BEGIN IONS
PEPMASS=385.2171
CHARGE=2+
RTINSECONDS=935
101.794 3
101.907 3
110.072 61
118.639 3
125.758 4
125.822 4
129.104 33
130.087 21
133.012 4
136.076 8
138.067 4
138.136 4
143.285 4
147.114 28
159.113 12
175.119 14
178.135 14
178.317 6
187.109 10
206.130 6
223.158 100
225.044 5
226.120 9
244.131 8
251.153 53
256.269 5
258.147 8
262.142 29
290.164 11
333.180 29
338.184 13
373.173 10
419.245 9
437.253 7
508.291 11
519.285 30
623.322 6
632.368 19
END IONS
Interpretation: HISVADK 99%
Formula: C33H56N10O11
Calculated monoisotopic mass: 768.4130 Da
Error: +8.6 ppm
Intensity explained: 82%
Bonds covered: 6 of 6
Residues the ladder does not order: none
Fragment matches:
ion	m/z
a2	223.16
H immonium	110.07
b2	251.15
y1-H2O	129.10
y5	519.29
y3	333.18
y2	262.14
y1	147.11
y1-NH3	130.09
y6	632.37
b3	338.18
SV-CO internal	159.11
b5	508.29
SVAD internal	373.17
SV internal	187.11
b4-H2O	419.25
y2-H2O	244.13
SVA internal	258.15
b4	437.25
b6	623.32

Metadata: Proteolytic enzyme: trypsin. Measured on Orbitrap Fusion Lumos (HCD).